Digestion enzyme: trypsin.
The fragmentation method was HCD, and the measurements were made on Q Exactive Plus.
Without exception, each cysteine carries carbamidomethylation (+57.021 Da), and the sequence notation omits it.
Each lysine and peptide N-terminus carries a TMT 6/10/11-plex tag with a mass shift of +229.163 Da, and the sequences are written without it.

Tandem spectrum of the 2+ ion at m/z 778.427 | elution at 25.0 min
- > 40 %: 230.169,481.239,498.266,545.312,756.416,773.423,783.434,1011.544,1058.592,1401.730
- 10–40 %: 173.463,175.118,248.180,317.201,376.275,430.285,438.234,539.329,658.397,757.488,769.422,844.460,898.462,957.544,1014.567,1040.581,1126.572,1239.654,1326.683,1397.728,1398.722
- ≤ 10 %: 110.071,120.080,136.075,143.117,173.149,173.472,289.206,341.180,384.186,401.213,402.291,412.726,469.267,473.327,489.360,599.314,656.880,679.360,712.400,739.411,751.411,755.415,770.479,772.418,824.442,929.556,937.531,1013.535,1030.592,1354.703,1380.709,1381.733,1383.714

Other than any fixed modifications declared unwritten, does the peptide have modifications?
The answer is no.

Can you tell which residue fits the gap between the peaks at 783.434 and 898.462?
Delta = 115.028; match: aspartate (D) (residue mass 115.027).

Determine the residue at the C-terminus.
Arginine (R).

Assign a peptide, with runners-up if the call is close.
SLDIDALTPPER (near certain)

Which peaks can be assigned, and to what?
175.12 (y1), 230.17 (tag ion), 289.21 (a1), 317.20 (b1), 384.19 (y3-NH3), 401.21 (y3), 402.29 (a2), 430.29 (b2), 481.24 (y4-NH3), 498.27 (y4), 545.31 (b3), 599.31 (y5), 658.40 (b4), 712.40 (y6), 755.42 (b5-H2O), 769.42 (prec-H2O 2+), 773.42 (b5), 783.43 (y7), 844.46 (b6), 898.46 (y8), 957.54 (b7), 1011.54 (y9), 1030.59 (a8), 1040.58 (b8-H2O), 1058.59 (b8), 1126.57 (y10), 1239.65 (y11), 1381.73 (b11)